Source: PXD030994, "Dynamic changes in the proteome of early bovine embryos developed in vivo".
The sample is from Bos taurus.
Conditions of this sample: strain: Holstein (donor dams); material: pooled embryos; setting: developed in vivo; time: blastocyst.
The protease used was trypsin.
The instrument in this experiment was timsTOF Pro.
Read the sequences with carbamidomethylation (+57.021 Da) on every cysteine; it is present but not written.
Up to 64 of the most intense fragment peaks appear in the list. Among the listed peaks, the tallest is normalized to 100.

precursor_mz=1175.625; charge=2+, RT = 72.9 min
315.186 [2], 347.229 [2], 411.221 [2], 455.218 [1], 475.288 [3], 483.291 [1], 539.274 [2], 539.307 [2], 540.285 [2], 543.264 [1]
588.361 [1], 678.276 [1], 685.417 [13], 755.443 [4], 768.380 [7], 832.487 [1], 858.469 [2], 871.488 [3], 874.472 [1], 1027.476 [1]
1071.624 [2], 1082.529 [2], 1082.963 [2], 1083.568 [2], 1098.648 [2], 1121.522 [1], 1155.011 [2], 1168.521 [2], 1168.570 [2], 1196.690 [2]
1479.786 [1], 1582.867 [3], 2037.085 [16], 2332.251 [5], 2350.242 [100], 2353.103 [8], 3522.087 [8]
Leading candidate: LAEPQTQGNSQVLLDAPIQLSK
Assignment confidence: 0.90
Calculated mass: 2349.2540 Da
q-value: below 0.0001
Protein: ATP-binding cassette sub-family F member 3 (ABCF3, A4FUE2)
Organism: Bos taurus
Observed mass: 2349.235 Da
Order not shown by the fragments: L1-A2, T6-Q7, G8-L14, D15-A16, L20-K22
Explained peaks: y(3) = 347.229, y(4) = 475.288, y(5) = 588.361, y(6) = 685.417, y(8) = 871.488, y(15) = 1582.867, y(19) = 2037.085, y(20)++ = 1083.568, b(4) = 411.221, b(5) = 539.274, b(7) = 768.380, b(14) = 1479.786, precursor = 2350.242, int PQTQ = 455.218